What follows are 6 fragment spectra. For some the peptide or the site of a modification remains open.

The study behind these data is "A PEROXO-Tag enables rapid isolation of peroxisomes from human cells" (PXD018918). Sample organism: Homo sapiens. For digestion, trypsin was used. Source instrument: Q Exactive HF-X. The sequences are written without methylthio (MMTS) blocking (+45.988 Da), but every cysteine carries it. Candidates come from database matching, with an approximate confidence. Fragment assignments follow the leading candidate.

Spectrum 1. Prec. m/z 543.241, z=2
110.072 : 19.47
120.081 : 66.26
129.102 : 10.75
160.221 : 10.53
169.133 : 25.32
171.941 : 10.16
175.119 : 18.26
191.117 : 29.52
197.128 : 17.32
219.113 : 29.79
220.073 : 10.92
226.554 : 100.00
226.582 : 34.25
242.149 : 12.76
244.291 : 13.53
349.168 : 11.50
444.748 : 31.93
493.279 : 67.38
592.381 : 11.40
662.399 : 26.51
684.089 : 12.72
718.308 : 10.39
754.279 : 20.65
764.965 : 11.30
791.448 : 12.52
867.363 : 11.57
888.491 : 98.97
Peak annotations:
ion	m/z
y3 +SDK	349.17
y7	754.28
y8 +L	867.36
b2 +FA	219.11
y1-H2O	129.10
a2	191.12
immonium F	120.08
Putative IDs:
1. FALACNASDK (prob. 0.90)
Monoisotopic mass: 1084.4682 Da

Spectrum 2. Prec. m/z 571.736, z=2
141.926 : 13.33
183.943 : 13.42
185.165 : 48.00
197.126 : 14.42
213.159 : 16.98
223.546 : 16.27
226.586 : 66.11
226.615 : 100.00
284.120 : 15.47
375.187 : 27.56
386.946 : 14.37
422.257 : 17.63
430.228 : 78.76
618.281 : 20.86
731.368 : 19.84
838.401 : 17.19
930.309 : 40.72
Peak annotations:
ion	m/z
y8	930.31
b2 +VL	213.16
a2	185.17
Putative IDs:
1. VLCGMSSDER (prob. 0.60)

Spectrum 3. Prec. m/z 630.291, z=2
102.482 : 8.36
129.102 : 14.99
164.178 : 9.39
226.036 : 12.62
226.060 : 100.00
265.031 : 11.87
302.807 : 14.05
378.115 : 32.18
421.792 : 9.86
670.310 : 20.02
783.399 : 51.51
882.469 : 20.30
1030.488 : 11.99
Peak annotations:
ion	m/z
y6	670.31
y7 +L	783.40
y8 +V	882.47
b2 +CD	265.03
b3 +L	378.12
y1-H2O	129.10
Putative IDs:
1. CDLVLDAAHEK (prob. 0.90)
Monoisotopic mass: 1258.5686 Da

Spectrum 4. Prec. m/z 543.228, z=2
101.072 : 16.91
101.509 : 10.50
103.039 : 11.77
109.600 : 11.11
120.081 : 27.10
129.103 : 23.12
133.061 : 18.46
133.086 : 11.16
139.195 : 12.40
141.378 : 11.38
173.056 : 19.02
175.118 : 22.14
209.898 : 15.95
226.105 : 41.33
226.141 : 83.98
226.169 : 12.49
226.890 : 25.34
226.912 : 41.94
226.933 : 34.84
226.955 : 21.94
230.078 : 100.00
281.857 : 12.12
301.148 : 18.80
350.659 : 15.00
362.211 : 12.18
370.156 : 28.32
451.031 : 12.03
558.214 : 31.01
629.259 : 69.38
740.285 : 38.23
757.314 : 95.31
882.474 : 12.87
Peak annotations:
ion	m/z
y1 +R	175.12
y4 +CFS	558.21
y5 +A	629.26
y6 +Q	757.31
b2 +DG	173.06
b3 +G	230.08
y6-NH3	740.29
y6-H2O++	370.16
immonium Q	101.07
immonium F	120.08
Putative IDs:
1. DGGVQACFSR (prob. 0.99)
Monoisotopic mass: 1084.4430 Da

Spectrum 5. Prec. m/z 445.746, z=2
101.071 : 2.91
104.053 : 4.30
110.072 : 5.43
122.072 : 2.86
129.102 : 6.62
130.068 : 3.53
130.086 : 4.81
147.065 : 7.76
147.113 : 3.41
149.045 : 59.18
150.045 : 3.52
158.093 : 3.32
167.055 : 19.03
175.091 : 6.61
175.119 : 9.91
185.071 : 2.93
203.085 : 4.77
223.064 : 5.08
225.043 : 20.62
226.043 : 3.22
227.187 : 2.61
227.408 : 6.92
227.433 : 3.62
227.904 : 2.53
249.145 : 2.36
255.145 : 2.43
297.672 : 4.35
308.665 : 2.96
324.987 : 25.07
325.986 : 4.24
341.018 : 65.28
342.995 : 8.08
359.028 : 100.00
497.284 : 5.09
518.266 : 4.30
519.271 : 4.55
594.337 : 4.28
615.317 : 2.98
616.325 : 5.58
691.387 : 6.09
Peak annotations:
ion	m/z
y1 +R	175.12
y5	497.28
y5++	249.15
y6 +P	594.34
y6++	297.67
y7 +P	691.39
y1-NH3	158.09
a1	101.07
Putative IDs:
1. QAPPGPPAR (prob. 0.90)
Monoisotopic mass: 889.4770 Da

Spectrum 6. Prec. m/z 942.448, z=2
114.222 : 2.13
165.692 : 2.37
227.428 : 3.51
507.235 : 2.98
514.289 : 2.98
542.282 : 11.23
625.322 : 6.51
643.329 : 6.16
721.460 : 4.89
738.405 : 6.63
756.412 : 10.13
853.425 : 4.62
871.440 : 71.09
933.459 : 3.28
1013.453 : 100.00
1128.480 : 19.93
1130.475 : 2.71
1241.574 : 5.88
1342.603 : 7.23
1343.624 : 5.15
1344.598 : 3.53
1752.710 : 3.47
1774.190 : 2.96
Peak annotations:
ion	m/z
y10	1013.45
y10++	507.24
y11 +D	1128.48
y12 +L	1241.57
y13 +T	1342.60
b5	542.28
b6 +T	643.33
b7 +L	756.41
b8 +D	871.44
b6-H2O	625.32
b7-H2O	738.41
b8-H2O	853.43
a5	514.29
Putative IDs:
1. ELADITLDPPPNCSAGPK (prob. 0.60)